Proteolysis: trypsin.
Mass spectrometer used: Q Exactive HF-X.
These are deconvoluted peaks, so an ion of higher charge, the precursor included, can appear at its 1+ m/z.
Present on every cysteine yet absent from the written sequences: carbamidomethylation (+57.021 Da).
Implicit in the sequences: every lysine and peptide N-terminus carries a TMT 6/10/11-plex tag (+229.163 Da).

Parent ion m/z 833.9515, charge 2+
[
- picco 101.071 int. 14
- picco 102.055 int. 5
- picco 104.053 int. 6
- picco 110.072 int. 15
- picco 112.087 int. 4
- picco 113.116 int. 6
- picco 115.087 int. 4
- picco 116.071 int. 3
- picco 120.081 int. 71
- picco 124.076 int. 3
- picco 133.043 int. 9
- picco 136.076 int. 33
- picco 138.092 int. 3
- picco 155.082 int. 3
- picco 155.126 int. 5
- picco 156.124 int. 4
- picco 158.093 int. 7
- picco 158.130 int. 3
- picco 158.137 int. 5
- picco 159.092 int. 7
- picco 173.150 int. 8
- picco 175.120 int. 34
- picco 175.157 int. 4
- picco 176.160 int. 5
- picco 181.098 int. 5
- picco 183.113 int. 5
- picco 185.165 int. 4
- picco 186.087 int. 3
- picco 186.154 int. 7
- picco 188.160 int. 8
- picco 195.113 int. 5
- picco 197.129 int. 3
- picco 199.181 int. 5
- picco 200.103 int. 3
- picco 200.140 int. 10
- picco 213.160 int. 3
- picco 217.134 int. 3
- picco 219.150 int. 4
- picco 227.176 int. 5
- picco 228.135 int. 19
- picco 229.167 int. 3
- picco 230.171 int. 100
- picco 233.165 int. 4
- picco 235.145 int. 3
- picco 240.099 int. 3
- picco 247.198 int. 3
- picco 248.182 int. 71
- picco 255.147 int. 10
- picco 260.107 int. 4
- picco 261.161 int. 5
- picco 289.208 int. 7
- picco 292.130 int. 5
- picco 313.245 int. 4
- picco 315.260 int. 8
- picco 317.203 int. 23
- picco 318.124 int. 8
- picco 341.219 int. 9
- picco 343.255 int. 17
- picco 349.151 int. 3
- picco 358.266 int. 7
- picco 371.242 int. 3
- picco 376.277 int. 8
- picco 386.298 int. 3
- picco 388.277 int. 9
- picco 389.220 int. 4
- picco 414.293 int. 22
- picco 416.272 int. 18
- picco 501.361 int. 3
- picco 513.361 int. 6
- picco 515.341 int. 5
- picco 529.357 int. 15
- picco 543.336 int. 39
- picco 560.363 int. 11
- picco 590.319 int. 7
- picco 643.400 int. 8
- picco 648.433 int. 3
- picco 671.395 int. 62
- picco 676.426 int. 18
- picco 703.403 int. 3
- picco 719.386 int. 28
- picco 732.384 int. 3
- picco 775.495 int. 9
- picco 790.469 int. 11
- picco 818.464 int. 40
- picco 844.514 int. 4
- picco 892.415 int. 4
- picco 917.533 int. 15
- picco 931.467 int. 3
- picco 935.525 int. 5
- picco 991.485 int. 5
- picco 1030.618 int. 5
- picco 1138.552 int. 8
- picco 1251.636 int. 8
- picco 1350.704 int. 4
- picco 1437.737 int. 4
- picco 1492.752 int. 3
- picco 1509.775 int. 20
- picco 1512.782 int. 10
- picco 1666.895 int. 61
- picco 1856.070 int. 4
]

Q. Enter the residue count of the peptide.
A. Its length is 12 residues.

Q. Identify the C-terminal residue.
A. Arginine (R)

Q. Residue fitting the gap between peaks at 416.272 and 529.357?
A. Between the peaks lies a gap of 113.085, matching leucine or isoleucine (L/I), for which the residue mass is 113.084.

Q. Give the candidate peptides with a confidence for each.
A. SVLFVCLGNICR
Posterior probability: 99%
Competing matches: none in contention

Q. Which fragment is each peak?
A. 175.120 = y1, 732.384 = y6, 892.415 = y7, 991.485 = y8, 1138.552 = y9, 1251.636 = y10, 1350.704 = y11, 317.203 = b1, 416.272 = b2, 529.357 = b3, 676.426 = b4, 775.495 = b5, 935.525 = b6, 158.093 = y1-NH3, 318.124 = y2-NH3, 289.208 = a1, 388.277 = a2, 501.361 = a3, 648.433 = a4, 1666.895 = precursor, 112.087 = imm(R-NH3), 120.081 = imm(F), 133.043 = imm(C(cam)), 230.171 = whole tag

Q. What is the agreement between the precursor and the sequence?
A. Calculation gives m/z 833.9522, hence an error of -0.8 ppm.